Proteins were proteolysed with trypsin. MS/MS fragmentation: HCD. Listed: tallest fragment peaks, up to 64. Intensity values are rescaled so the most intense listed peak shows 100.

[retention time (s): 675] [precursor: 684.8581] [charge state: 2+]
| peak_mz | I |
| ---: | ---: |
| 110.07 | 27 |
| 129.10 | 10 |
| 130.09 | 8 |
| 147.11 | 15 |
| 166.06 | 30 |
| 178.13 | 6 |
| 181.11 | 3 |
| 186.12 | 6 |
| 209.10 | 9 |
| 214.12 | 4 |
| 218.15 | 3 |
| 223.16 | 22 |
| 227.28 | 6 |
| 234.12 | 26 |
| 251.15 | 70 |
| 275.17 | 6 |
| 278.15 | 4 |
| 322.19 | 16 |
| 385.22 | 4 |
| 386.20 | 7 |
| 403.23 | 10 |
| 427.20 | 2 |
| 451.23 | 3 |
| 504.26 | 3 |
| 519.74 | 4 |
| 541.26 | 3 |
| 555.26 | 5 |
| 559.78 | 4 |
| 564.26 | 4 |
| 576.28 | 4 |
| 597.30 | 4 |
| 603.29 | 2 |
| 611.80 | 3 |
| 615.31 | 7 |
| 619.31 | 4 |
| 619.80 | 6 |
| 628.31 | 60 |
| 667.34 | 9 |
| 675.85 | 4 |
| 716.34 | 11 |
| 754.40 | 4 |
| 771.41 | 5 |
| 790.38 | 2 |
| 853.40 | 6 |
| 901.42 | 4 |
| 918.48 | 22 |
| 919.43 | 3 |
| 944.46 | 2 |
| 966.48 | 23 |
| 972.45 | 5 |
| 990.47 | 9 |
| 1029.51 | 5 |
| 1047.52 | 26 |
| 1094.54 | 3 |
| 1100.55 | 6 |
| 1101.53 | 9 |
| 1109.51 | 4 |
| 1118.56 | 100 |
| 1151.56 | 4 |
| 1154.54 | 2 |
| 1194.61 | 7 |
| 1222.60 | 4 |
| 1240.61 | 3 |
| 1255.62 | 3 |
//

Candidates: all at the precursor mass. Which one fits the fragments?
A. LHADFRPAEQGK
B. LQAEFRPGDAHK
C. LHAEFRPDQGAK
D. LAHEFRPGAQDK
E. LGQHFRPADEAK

LHAEFRPDQGAK, labeled C.

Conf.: 0.99
Peak identities: 147.11: y1, 218.15: y2, 275.17: y3, 403.23: y4, 615.31: y6, 771.41: y7, 918.48: y8, 1047.52: y9, 1118.56: y10, 559.78: y10++, 1255.62: y11, 628.31: y11++, 251.15: b2, 322.19: b3, 451.23: b4, 754.40: b6, 966.48: b8, 1094.54: b9, 1151.56: b10, 576.28: b10++, 1222.60: b11, 611.80: b11++, 129.10: y1-H2O, 130.09: y1-NH3, 385.22: y4-H2O, 597.30: y6-H2O, 1029.51: y9-H2O, 1100.55: y10-H2O, 1101.53: y10-NH3, 619.31: y11-H2O++, 619.80: y11-NH3++, 603.29: b11-NH3++, 223.16: a2, 1194.61: a11, 675.85: precursor-H2O++, 181.11: int HA-CO, 209.10: int HA, 504.26: int AEFR, 110.07: immonium H